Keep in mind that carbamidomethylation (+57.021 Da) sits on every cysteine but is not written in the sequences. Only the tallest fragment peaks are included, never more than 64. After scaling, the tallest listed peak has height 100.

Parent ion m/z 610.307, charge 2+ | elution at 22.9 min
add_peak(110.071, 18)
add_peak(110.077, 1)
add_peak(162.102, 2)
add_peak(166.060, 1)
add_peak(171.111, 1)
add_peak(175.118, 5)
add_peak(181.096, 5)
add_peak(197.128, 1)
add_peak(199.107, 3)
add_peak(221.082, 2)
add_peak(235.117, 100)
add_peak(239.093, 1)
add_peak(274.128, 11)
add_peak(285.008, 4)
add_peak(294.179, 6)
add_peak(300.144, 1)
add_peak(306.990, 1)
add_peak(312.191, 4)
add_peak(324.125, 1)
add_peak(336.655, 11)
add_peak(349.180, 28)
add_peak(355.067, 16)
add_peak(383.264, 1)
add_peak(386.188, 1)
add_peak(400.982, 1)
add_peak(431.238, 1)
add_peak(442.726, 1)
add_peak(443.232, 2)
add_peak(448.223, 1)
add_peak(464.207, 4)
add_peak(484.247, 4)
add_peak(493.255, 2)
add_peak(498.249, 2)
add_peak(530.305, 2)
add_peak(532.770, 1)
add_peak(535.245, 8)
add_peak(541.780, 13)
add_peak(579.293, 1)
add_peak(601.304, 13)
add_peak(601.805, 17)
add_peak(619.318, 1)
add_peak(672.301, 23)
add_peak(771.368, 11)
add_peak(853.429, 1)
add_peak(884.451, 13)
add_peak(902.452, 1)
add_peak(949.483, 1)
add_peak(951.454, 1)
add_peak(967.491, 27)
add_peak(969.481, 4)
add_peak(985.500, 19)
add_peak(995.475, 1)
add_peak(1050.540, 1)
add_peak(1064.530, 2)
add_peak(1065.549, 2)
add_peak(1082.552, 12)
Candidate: HPTLVHADSSR
Estimated confidence: near certain
Modifications: none | Theoretical neutral mass: 1218.6105 Da | Intensity explained: 85% | Cleavages seen: 9 of 10 | Species: Homo sapiens | Observed mass: 1218.599 Da | Order not fixed by the main ion series: none
Marked peaks:
  110.071 H immonium
  171.111 int(PT-CO)
  175.118 y1+
  181.096 int(PT-H2O)
  199.107 int(PT)
  235.117 b2+
  294.179 int(PTL-H2O)
  312.191 int(PTL)
  324.125 int(HAD)
  336.655 y6++
  349.180 y3+
  386.188 y7++
  431.238 b4-H2O+
  442.726 y8++
  464.207 y4+
  484.247 y9-H2O++
  493.255 y9++
  530.305 b5-H2O+
  532.770 y10-H2O++
  535.245 y5+
  541.780 y10++
  601.304 prec-H2O++
  601.805 prec-H2O++ isotope
  672.301 y6+
  771.368 y7+
  853.429 b8-H2O+
  884.451 y8+
  967.491 y9-H2O+
  985.500 y9+
  1082.552 y10+

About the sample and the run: The sample under study is from Homo sapiens. Proteins were subjected to digestion with trypsin. Precursors were fragmented using HCD.